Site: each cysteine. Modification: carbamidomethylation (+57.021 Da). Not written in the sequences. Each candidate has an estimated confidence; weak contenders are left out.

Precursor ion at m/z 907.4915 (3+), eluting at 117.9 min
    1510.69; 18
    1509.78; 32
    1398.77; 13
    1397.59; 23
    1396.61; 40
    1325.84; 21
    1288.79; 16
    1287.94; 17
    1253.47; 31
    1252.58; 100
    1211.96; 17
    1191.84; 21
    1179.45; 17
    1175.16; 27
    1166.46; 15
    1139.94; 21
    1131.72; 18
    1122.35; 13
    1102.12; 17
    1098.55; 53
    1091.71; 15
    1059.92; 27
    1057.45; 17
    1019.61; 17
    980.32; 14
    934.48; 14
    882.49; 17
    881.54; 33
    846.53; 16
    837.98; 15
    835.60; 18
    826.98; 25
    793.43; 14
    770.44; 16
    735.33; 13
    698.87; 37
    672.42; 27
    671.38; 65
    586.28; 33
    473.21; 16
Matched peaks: y6 = 671.38, y7 +V = 770.44, y10 +SLQ = 1098.55, y11 +L = 1211.96, y21(2+) = 1166.46, y22(3+) +F = 826.98, b11 = 1325.84, b12 +A = 1396.61, b13 +L = 1509.78, b22(2+) = 1252.58, b23(2+) +A = 1287.94, y8-17 = 881.54, b4-18 = 473.21, b5-18 = 586.28, b15-18(2+) = 846.53, b12(2+) or y13(2+) = 698.87, y6 13C = 672.42, y8-17 13C = 882.49, b12 13C = 1397.59, b13 13C = 1510.69
Assignment: [Formyl]-VDFTLSSERDFALLSLQVPLKDAK
Assignment confidence: 35%
Precursor neutral mass: 2719.453 Da

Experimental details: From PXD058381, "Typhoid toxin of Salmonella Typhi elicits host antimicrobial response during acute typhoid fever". organism=Homo sapiens. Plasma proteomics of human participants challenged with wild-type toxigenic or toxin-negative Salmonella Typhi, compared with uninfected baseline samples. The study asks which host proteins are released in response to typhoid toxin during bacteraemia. The sample: material: blood plasma, immunodepleted of 14 abundant proteins. Digestion of the proteins employed trypsin. Peptides were fragmented with CID and the spectra were recorded on LTQ Orbitrap Elite. Fragments were measured at unit resolution, so match them within 0.5 m/z.